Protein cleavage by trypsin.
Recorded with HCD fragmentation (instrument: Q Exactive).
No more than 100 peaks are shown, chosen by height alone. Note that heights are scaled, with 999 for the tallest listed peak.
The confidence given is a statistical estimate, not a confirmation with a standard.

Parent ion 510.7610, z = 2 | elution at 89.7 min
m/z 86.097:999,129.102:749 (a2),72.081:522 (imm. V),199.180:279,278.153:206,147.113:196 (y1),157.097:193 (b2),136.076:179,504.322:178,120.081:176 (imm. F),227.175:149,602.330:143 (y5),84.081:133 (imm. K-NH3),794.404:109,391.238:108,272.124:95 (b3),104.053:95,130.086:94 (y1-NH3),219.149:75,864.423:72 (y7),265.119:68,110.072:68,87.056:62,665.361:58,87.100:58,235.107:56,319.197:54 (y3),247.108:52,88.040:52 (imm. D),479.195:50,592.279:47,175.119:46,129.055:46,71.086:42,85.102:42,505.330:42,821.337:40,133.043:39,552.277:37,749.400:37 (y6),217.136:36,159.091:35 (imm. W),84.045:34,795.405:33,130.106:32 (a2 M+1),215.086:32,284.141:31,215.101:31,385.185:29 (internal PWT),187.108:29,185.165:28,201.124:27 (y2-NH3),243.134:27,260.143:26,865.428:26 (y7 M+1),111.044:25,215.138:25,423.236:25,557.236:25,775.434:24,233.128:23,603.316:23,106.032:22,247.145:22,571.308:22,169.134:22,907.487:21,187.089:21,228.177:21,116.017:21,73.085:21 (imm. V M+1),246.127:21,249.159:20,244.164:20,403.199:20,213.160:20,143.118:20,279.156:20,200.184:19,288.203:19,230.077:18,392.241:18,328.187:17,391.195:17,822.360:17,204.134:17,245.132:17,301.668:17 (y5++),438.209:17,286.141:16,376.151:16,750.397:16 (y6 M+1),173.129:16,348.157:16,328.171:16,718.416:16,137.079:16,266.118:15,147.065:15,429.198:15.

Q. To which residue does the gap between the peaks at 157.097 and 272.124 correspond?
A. Peak-to-peak difference 115.027; matches aspartate (D), residue mass 115.027.

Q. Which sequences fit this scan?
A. GVDFPWTAK (almost certain, 99%)